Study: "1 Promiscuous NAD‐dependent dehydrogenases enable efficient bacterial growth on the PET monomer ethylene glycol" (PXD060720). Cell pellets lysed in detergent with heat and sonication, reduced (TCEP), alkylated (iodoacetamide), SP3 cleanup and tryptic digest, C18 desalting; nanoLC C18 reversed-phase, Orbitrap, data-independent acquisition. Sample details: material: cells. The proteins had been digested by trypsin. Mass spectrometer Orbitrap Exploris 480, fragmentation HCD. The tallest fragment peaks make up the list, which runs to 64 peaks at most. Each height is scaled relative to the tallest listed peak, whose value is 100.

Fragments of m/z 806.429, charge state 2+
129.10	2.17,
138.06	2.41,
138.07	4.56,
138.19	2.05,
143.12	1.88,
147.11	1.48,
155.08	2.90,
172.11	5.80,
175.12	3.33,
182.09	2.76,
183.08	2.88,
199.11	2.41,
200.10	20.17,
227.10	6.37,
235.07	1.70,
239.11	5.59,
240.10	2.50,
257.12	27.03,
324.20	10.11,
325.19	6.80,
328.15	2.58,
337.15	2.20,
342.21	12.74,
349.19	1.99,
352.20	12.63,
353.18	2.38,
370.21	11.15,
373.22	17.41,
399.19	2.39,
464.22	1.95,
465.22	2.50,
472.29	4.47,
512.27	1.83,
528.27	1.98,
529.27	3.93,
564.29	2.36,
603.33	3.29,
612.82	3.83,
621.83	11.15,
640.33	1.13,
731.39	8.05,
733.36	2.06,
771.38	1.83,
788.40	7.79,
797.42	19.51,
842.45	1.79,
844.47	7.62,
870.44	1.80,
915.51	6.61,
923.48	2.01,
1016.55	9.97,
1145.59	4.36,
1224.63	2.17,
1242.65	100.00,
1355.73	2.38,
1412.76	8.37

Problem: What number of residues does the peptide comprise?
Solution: The peptide is 15 residues long.

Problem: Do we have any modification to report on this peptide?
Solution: None to report.

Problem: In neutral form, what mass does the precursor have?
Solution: 1610.843 Da, from (m/z − 1.00728) × 2.

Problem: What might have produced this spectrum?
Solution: QAGLPETAIQMVPTR (99%)

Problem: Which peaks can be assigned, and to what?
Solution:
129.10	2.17 n/a,
138.06	2.41 n/a,
138.07	4.56 n/a,
138.19	2.05 n/a,
143.12	1.88 n/a,
147.11	1.48 n/a,
155.08	2.90 n/a,
172.11	5.80 a2,
175.12	3.33 y1,
182.09	2.76 b2-H2O,
183.08	2.88 b2-NH3,
199.11	2.41 internal-PT,
200.10	20.17 b2,
227.10	6.37 internal-PE,
235.07	1.70 n/a,
239.11	5.59 b3-H2O,
240.10	2.50 b3-NH3,
257.12	27.03 b3,
324.20	10.11 n/a,
325.19	6.80 n/a,
328.15	2.58 internal-PET,
337.15	2.20 n/a,
342.21	12.74 a4,
349.19	1.99 n/a,
352.20	12.63 b4-H2O,
353.18	2.38 b4-NH3,
370.21	11.15 b4,
373.22	17.41 y3,
399.19	2.39 internal-PETA,
464.22	1.95 n/a,
465.22	2.50 n/a,
472.29	4.47 y4,
512.27	1.83 internal-PETAI,
528.27	1.98 n/a,
529.27	3.93 n/a,
564.29	2.36 n/a,
603.33	3.29 y5,
612.82	3.83 y11-H2O²⁺,
621.83	11.15 y11²⁺,
640.33	1.13 internal-PETAIQ,
731.39	8.05 y6,
733.36	2.06 n/a,
771.38	1.83 n/a,
788.40	7.79 n/a,
797.42	19.51 parent-H2O²⁺,
842.45	1.79 n/a,
844.47	7.62 y7,
870.44	1.80 n/a,
915.51	6.61 y8,
923.48	2.01 n/a,
1016.55	9.97 y9,
1145.59	4.36 y10,
1224.63	2.17 n/a,
1242.65	100.00 y11,
1355.73	2.38 y12,
1412.76	8.37 y13

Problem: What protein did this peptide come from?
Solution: Gamma-glutamyl phosphate reductase (proA, A1BAM3), residues 176 to 190.

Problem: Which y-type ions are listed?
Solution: y1, y3, y4, y5, y6, y7, y8, y9, y10, y11, y12 and y13.

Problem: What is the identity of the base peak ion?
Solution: The ion at m/z 1242.65 is y11, corresponding to the last 11 residues (PETAIQMVPTR), charge 1+.

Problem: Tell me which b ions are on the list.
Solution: b2, b3 and b4.